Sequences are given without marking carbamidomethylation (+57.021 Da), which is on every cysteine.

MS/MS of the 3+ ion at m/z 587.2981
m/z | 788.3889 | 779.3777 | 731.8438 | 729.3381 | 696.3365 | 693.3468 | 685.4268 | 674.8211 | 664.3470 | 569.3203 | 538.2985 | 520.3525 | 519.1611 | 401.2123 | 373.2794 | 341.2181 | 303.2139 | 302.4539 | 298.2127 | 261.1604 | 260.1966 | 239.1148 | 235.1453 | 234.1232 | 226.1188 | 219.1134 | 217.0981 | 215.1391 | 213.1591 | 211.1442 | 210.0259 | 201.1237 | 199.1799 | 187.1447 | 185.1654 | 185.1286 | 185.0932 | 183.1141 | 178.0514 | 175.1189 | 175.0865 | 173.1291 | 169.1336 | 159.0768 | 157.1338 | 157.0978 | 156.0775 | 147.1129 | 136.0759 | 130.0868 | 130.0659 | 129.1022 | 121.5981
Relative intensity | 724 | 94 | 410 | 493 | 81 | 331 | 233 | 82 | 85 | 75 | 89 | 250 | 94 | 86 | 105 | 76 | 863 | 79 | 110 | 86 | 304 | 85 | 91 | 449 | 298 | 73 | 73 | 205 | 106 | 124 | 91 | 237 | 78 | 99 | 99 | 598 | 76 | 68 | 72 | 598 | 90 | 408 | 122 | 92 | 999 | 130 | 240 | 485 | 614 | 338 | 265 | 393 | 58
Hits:
#1 ALLAYAFALAGNQDKR with a calcium ion in place of two protons (+37.947 Da) (unlocalised) (confidence 40%)
Observed mass: 1758.872 Da
Peak assignments: 136.0759 (imm Y); 157.1338 (a2); 175.1189 (y1); 185.1286 (b2); 219.1134 (AF internal); 298.2127 (b3); 303.2139 (y2); 731.8438 (y13²⁺); 779.3777 (y14-H2O²⁺); 788.3889 (y14²⁺)

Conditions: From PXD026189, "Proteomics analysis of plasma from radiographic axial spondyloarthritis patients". Taxonomy: Homo sapiens. Conditions of this sample: material: depleted plasma; treatment: adalimumab; clinical group: axial spondyloarthritis, non-responder. The protein sample was treated with trypsin for digestion. Data acquired on Q Exactive HF.